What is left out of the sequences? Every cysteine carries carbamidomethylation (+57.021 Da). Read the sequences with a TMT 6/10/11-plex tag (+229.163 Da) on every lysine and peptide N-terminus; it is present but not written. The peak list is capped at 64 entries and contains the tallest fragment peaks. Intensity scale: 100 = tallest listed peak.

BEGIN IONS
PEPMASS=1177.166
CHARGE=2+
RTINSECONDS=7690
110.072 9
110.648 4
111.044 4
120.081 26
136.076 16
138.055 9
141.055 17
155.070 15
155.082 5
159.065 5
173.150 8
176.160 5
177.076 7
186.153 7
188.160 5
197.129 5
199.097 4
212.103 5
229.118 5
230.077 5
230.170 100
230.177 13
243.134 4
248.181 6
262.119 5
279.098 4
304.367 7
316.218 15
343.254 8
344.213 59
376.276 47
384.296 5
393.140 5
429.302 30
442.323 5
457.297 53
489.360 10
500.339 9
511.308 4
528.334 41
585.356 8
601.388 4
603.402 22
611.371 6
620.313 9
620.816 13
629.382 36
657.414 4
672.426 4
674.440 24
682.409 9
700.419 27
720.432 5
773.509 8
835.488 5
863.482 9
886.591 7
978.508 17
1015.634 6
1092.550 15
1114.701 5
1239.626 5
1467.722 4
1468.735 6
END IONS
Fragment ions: 376.276 y_1 +K; 489.360 y_2 +L; 603.402 y_3 +N; 674.440 y_4 +A; 773.509 y_5 +V; 886.591 y_6 +L; 1015.634 y_7 +E; 1114.701 y_8 +V; 344.213 b_1 +N; 457.297 b_2 +L; 528.334 b_3 +A; 629.382 b_4 +T; 700.419 b_5 +A; 863.482 b_6 +Y; 978.508 b_7 +D; 1092.550 b_8 +N; 1239.626 b_9 +F; 1467.722 b_11 +VE; 657.414 y_4-NH3; 511.308 b_3-NH3; 611.371 b_4-H2O; 682.409 b_5-H2O; 316.218 a_1; 429.302 a_2; 500.339 a_3; 601.388 a_4; 672.426 a_5; 835.488 a_6; 229.118 int(VE); 230.077 int(DN); 243.134 int(EL); 262.119 int(NF); 279.098 int(YD); 393.140 int(YDN); 120.081 Imm-F; 136.076 Imm-Y; 230.170 whole tag; 1468.735 b_11 isotope
Assignment: NLATAYDNFVELVANLK
P(correct): 99%
Also possible: none
Mods: only the fixed ones | Calculated mass: 2352.3095 Da | Backbone bonds with an ion: 16 of 16 | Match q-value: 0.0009 | Source protein: Programmed cell death 6-interacting protein (PDCD6IP, Q8WUM4) | Protein positions: 655-671 | Order not fixed by the main ion series: none

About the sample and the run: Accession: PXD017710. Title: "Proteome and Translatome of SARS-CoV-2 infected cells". Species: Homo sapiens. The sample: run type: fraction series; material: cells; fraction: 8. The protease used was trypsin. Setup: Q Exactive HF, HCD.